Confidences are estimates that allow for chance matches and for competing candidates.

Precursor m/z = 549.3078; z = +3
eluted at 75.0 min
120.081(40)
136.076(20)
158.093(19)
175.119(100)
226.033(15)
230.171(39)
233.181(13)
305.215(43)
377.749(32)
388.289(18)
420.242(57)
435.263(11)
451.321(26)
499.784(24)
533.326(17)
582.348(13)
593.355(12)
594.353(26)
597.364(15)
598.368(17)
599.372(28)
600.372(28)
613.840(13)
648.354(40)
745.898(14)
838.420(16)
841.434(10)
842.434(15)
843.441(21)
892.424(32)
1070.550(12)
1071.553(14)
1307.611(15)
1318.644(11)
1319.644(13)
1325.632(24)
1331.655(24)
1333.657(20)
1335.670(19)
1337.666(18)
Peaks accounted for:
y1 175.119
y3^2+ 377.749
y4^2+ 435.263
y5^2+ 499.784
y7^2+ 613.840
b1 420.242
b2 533.326
b3 648.354
b5 892.424
y1-17 158.093
immonium F 120.081
cleaved tag 305.215
Best candidate: (tmtpro)-DIDEDFK(tmtpro)R (99%)
PTMs: a TMTpro tag on the N-terminus and a TMTpro tag on K7
Calculated monoisotopic mass: 1644.8968 Da
Intensity explained: 45%
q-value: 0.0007
Precursor neutral mass: 1644.902 Da
Order not shown by the fragments: F6-K7

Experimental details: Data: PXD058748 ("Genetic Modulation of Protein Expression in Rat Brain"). The sample originates from Rattus norvegicus. Experimental condition: material: whole brain. Proteins were digested with trypsin. The instrument in this experiment was Orbitrap Fusion; ions were fragmented by HCD.